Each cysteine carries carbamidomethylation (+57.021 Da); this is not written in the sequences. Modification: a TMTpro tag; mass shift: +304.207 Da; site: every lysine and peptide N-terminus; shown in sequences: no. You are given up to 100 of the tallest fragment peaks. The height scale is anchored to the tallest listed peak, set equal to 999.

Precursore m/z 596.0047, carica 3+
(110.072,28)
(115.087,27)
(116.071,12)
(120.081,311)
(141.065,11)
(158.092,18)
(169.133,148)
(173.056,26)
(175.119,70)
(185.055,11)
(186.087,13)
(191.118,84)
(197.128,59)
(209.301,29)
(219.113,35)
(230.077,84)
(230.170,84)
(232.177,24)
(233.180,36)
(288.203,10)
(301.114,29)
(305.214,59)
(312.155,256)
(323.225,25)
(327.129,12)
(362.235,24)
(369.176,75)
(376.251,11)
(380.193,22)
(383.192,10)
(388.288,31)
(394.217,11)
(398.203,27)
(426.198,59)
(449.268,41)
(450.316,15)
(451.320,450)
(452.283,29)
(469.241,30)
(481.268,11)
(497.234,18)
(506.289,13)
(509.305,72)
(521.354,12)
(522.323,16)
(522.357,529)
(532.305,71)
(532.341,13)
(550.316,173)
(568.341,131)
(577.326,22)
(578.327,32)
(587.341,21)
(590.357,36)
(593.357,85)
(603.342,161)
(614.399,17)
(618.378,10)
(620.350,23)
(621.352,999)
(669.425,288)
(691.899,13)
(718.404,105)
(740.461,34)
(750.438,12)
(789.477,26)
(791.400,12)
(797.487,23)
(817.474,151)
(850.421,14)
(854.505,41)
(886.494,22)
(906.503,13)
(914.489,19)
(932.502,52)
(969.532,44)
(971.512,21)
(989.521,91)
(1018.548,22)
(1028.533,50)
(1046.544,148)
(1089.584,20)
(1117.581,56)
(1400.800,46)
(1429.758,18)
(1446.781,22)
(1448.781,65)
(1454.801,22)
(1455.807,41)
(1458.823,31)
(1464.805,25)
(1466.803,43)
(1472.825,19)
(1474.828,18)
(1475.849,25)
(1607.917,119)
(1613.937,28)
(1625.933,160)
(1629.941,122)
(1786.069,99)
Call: GSTAPVDGGAFAK [99%]
PTMs: only the fixed ones
Formula: C67[13C]14H130N16[15N]4O24
Error: +0.3 ppm
Matched intensity: 72%
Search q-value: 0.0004
Protein: Protein disulfide-isomerase A6 (PDIA6, A0A9F2MXG3)
Location: 400-412
Precursor neutral mass: 1784.992 Da
Peak assignments: 621.352 (b4), 522.357 (y2), 451.320 (y1), 120.081 (immonium F), 669.425 (y3), 312.155 (internal PVD), 550.316 (b3), 603.342 (b4-H2O), 817.474 (b6), 169.133 (internal PV-CO), 1046.544 (b9), 718.404 (b5), 989.521 (b8), 593.357 (a4), 230.077 (internal DGG), 191.118 (internal AF-CO), 369.176 (internal PVDG), 532.305 (b3-H2O), 305.214 (tag ion), 426.198 (internal PVDGG), 197.128 (internal PV), 1117.581 (b10), 932.502 (b7), 1028.533 (b9-H2O), 969.532 (y7), 449.268 (b2), 854.505 (y6), 219.113 (internal AF), 740.461 (y4), 301.114 (internal DGGA), 173.056 (internal DG), 789.477 (a6), 362.235 (b1), 797.487 (y5), 1018.548 (a9), 971.512 (b8-H2O), 1089.584 (a10), 914.489 (b7-H2O), 497.234 (internal PVDGGA), 522.323 (a3), 186.087 (internal GGA), 383.192 (internal APVD)

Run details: Sample organism: Python bivittatus. Conditions of this sample: material: heart ventricle tissue; mixed: pooled feeding timepoints (TMT multiplex). Digestion: trypsin. Measurements were performed with Q Exactive HF-X as the instrument. Charge deconvolution was applied to those fragments whose charge was readable.